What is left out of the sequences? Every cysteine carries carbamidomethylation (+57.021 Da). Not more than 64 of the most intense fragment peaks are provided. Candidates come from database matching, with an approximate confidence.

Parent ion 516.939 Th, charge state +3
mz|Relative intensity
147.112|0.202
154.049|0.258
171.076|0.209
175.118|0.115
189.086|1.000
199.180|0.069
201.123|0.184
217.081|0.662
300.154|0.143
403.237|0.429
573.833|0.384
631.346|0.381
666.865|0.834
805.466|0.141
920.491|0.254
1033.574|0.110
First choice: SEADLLDIRNFGAK (0.99)
Modifications: none | Elemental formula: C67H109N19O23 | Bond coverage: 7 of 13 | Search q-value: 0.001 | Precursor neutral mass: 1547.795 Da | Residues the ladder does not order: S1-E2, I8-A13
Peak labels:
y1: 147.112
y7: 805.466
y7++: 403.237
y8: 920.491
y9: 1033.574
y10++: 573.833
y11++: 631.346
y12++: 666.865
b2: 217.081
y2-NH3: 201.123
a2: 189.086
ADL internal: 300.154

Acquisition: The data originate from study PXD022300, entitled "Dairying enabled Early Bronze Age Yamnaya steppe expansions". Sample details: organism: Homo sapiens; material: dental calculus (ancient). Protein digestion was performed with trypsin. These spectra were measured on Q Exactive HF.